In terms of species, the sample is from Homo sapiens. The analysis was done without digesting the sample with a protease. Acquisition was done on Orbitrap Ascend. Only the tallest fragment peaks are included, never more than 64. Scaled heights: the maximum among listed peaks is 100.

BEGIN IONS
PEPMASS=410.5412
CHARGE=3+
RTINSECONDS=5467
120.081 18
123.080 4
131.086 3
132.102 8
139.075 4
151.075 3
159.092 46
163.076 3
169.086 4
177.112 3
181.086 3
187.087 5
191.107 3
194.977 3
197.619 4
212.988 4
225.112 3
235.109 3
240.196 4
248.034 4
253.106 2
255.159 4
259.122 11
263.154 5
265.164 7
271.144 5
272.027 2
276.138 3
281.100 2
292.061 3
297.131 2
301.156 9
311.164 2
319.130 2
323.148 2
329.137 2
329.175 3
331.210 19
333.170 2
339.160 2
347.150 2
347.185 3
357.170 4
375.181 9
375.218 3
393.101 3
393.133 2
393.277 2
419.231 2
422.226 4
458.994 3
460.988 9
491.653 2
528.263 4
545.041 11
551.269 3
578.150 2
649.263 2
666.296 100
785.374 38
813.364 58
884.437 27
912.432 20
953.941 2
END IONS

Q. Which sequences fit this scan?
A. RQHEDFVWL (prob. 99%)

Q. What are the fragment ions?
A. 120.081 (imm F) | 132.102 (y1) | 159.092 (imm W) | 276.138 (b4^2) | 422.226 (b3) | 551.269 (b4) | 649.263 (b5-NH3) | 666.296 (b5) | 785.374 (a6) | 813.364 (b6) | 884.437 (a7) | 912.432 (b7)